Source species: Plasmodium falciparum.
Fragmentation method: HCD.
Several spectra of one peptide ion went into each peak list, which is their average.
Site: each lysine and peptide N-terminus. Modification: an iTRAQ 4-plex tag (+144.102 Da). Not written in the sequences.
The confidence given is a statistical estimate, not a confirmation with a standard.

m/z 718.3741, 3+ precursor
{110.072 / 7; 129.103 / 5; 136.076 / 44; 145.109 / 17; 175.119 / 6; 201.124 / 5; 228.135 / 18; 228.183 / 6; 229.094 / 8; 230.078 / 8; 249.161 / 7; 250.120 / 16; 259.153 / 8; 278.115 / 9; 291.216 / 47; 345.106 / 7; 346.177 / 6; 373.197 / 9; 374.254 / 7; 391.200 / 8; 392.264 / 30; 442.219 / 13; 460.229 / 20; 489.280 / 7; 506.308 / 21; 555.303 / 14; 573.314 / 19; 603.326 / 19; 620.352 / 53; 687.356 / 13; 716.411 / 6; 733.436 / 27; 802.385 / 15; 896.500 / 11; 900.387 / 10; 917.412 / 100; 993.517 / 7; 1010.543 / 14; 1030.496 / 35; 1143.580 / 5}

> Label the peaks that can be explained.
y(1)	291.22
y(2)	392.26
y(3)	506.31
y(4)	620.35
y(5)	733.44
y(6)	896.50
y(7)	1010.54
b(1)	259.15
b(2)	373.20
b(3)	460.23
b(4)	573.31
b(5)	687.36
b(6)	802.39
b(7)	917.41
b(8)	1030.50
b(9)	1143.58
y(2)-H2O	374.25
y(3)-NH3	489.28
y(4)-NH3	603.33
y(5)-NH3	716.41
y(7)-NH3	993.52
b(3)-H2O	442.22
b(4)-H2O	555.30
b(7)-NH3	900.39
int. SL	201.12
int. LN	228.14
int. NN	229.09
int. ND	230.08
int. NY-CO	250.12
int. NY	278.12
int. NDD	345.11
int. INY	391.20
Imm-Y	136.08
whole tag	145.11

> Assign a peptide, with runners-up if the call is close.
NNSLNDDIINYINNTK - almost certain, 99%